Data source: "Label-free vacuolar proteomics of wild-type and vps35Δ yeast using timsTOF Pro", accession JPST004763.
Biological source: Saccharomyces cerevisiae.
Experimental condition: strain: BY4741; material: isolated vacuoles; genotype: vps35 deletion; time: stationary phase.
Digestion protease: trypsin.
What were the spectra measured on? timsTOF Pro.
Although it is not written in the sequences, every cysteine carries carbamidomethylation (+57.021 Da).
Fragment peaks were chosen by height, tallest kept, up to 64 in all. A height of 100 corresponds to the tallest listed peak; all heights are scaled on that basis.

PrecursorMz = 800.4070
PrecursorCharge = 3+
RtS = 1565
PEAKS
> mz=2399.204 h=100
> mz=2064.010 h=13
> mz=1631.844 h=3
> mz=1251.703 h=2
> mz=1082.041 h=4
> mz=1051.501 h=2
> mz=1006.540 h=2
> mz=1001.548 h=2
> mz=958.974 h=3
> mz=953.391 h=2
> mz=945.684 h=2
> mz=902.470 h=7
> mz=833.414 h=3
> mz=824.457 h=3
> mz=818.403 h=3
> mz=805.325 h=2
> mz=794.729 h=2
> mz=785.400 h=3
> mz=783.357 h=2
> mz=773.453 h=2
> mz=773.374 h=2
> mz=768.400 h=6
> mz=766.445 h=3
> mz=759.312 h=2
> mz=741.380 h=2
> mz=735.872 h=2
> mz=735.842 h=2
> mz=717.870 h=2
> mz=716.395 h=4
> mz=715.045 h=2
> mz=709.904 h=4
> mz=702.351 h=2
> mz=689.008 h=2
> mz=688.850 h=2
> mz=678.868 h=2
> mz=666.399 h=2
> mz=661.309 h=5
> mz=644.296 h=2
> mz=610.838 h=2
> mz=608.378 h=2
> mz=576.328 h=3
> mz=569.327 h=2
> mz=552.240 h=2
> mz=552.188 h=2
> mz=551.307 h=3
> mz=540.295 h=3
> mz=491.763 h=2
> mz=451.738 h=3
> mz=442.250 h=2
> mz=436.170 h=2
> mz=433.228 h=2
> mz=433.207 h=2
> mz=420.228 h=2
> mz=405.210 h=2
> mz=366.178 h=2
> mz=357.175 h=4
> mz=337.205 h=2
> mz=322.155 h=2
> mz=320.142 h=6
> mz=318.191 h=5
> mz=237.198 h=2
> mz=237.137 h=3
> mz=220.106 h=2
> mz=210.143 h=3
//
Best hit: HVVFGEVLDGMDVVHYIENVK
Match probability: 90%
Calculated monoisotopic mass: 2398.1991 Da | Precursor error: +0.0 ppm | Bond coverage: 8 of 20 | Protein match: Peptidyl-prolyl cis-trans isomerase D (CPR5, P35176) | Taxon: Saccharomyces cerevisiae | Precursor neutral mass: 2398.199 Da | Order not fixed by the main ion series: H1-V2, E6-V7, L8-D9, G10-V13, H15-K21
Annotation:
| m/z | ion |
|---|---|
| 2399.204 | prec+ |
| 2064.010 | y18+ |
| 902.470 | y7+ |
| 768.400 | b7+ |
| 318.191 | b3-H2O+ |
| 1082.041 | y19++ |
| 237.137 | b2+ |
| 958.974 | y17++ |
| 540.295 | b5+ |
| 451.738 | y7++ |
| 702.351 | y12++ |
| 1001.548 | y8+ |
| 794.729 | prec-NH3+++ |